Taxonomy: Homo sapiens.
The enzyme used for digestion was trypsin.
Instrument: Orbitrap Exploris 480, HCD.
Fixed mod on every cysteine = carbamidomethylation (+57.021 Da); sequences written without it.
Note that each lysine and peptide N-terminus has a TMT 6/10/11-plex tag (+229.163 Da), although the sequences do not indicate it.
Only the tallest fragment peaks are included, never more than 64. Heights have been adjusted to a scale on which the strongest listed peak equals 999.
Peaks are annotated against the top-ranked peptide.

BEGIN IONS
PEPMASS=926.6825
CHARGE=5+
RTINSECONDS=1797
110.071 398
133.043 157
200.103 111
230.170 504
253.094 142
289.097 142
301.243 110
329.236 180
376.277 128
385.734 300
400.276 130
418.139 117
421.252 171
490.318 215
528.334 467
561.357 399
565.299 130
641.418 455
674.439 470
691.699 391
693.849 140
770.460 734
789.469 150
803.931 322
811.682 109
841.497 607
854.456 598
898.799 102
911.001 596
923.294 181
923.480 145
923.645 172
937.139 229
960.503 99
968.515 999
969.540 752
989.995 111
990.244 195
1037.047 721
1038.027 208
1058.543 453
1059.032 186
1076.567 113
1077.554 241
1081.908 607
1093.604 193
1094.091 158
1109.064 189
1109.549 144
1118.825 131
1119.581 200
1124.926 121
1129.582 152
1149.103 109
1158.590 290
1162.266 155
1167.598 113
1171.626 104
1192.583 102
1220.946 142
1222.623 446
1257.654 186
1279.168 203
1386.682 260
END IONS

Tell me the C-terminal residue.
Lysine (K)

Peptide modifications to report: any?
No, none to report.

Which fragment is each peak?
110.07 [imm. H], 133.04 [imm. C(cam)], 200.10 [int AQ], 230.17 [whole tag], 253.09 [int HD], 289.10 [int QC], 301.24 [a(1)], 329.24 [b(1)], 376.28 [y(1)], 400.28 [b(2)], 418.14 [int CQE], 490.32 [y(2)], 528.33 [b(3)], 561.36 [y(3)], 641.42 [b(4)], 674.44 [y(4)], 691.70 [y(14)^3], 770.46 [b(5)], 789.47 [y(5)], 803.93 [y(10)^2], 841.50 [b(6)], 854.46 [y(11)^2], 898.80 [b(19)^3], 911.00 [y(12)^2], 937.14 [b(20)^3], 968.52 [y(13)^2], 1037.05 [y(14)^2], 1058.54 [b(14)^2], 1077.55 [y(7)], 1081.91 [y(22)^3], 1109.06 [b(15)^2], 1124.93 [y(23)^3], 1129.58 [b(8)], 1149.10 [y(16)-NH3^2], 1158.59 [b(16)^2], 1167.60 [y(24)^3], 1192.58 [y(8)], 1220.95 [y(25)^3], 1222.62 [b(17)^2], 1257.65 [b(9)], 1279.17 [b(18)^2], 1386.68 [b(10)]

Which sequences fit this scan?
VAQLEAQCQEPCKDTVQIHDITGKDCQDIANK
Confidence: very high
Competing matches: none

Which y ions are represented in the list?
y1, y2, y3, y4, y5, y7, y8, y10, y11, y12, y13, y14, y22, y23, y24 and y25.

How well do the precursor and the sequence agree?
The error is -1.0 ppm relative to the theoretical m/z of 926.6834.